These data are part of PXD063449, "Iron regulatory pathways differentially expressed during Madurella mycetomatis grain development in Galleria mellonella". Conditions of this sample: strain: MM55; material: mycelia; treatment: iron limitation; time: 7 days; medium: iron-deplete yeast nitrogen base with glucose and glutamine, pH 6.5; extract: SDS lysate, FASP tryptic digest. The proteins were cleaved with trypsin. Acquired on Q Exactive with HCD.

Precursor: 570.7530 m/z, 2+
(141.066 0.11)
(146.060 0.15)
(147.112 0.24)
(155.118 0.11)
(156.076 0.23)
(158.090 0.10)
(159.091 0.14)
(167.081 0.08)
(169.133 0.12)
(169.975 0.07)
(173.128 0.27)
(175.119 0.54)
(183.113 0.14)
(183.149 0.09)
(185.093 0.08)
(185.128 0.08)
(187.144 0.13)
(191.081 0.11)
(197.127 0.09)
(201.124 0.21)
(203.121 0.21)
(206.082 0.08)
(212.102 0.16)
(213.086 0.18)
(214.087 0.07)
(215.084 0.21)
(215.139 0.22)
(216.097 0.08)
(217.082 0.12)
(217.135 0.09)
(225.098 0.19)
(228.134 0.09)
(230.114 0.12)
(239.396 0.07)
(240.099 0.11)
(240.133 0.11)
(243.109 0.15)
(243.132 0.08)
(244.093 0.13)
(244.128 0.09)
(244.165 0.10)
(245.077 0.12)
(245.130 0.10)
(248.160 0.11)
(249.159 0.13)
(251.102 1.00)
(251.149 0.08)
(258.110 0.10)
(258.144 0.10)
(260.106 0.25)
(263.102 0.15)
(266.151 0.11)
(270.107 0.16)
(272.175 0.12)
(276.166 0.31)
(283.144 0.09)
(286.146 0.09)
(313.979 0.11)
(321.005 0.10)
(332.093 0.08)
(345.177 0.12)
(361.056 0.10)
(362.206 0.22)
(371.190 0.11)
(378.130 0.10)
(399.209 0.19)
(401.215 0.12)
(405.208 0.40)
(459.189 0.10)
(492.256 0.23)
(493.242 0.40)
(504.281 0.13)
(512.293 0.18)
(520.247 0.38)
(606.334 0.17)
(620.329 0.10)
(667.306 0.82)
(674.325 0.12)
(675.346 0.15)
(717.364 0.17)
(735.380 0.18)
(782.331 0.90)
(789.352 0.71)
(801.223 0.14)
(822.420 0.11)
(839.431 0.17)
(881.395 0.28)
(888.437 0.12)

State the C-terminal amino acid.
That is arginine (R).

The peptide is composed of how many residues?
Length: 10 residues.

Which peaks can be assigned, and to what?
y6: 782.331
y5: 667.306
y1: 175.119
y3: 405.208
y2: 276.166
y7: 881.395
b3: 260.106
y1-NH3: 158.090
int(DFD): 378.130

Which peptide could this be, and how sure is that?
GAMVDFDETR [firm, 99%]

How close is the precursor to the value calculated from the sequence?
m/z (calc) = 570.7531; error = -0.2 ppm.